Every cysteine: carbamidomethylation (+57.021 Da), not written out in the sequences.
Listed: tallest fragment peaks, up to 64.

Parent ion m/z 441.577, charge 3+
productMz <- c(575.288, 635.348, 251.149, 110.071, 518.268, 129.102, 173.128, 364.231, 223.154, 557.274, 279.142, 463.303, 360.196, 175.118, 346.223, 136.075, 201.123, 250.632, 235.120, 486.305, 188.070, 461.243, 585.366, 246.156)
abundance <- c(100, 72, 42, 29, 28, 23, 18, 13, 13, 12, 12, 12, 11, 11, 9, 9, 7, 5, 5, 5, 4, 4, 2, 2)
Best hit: HLLVGDIGGTNAR
Posterior probability: 0.99
PTMs: none; Explained intensity: 84%; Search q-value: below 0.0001; Neutral mass: 1321.709 Da
Labelled peaks:
175.118: y1
246.156: y2
360.196: y3
461.243: y4
518.268: y5
575.288: y6
251.149: b2
364.231: b3
463.303: b4
635.348: b6
250.632: y5-H2O²⁺
557.274: y6-H2O
279.142: y6-H2O²⁺
346.223: b3-H2O
223.154: a2
110.071: imm. H

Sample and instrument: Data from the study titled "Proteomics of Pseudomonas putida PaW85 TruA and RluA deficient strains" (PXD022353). The analysed material came from Pseudomonas putida KT2440. Experimental condition: strain: PaW85 (KT2440 isogenic); material: whole cells; genotype: rluA deletion; medium: M9 glucose + casamino acids; time: mid-log phase. The peptides come from proteins digested with trypsin. Instrument = LTQ Orbitrap XL.